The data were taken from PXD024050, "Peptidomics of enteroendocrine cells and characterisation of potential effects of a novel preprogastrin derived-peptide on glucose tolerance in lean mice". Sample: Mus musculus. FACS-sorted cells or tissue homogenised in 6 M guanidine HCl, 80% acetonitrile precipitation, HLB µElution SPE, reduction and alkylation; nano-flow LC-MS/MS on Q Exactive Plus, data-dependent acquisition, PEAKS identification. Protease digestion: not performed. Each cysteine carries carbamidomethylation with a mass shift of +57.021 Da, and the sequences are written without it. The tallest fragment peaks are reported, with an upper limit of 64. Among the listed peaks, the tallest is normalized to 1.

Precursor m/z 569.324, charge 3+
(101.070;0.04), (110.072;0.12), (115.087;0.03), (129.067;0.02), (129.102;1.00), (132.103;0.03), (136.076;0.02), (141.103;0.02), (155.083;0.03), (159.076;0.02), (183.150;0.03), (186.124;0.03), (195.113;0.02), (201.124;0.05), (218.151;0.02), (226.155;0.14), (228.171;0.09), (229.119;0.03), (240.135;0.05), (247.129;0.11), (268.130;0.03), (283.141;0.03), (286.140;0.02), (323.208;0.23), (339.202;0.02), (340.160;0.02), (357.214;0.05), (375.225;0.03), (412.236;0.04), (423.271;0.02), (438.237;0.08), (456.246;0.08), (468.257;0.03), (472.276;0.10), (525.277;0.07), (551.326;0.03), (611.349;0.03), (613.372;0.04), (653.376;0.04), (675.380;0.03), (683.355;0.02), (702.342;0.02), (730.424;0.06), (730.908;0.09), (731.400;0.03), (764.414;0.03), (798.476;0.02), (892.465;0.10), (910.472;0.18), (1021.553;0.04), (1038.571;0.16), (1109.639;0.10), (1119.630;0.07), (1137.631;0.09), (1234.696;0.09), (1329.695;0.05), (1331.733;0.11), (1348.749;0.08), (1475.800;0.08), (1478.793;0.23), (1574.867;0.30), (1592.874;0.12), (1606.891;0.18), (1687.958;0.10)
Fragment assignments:
1574.867 → b16
1478.793 → y15
323.208 → int(PPK)
1606.891 → y16
247.129 → y2
1331.733 → b14
472.276 → y4
1109.639 → a12
1234.696 → b13
228.171 → b2
1137.631 → b12
730.908 → y15-H2O++
438.237 → int(PPKD)
1119.630 → b12-H2O
730.424 → b15++
357.214 → b3
101.070 → Imm-Q
613.372 → b5
731.400 → y15-NH3++
611.349 → y13++
132.103 → y1
229.119 → y2-H2O
675.380 → y14++
551.326 → y5-H2O
375.225 → y3
283.141 → int(PGGA)
339.202 → b3-H2O
798.476 → b7
Candidate peptides: {"VKEQKGKGPGGAPPKDL": "high"}
PTMs: none
Formula: C75H128N22O23
Calculated monoisotopic mass: 1704.9523 Da
Intensity explained: 44%
Bond coverage: 11 of 16
Source protein: Gastrokine-1 (Gkn1, Q9CR36)
Neutral mass: 1704.950 Da
Residues whose order the peaks leave open: G6-K7, G8-A12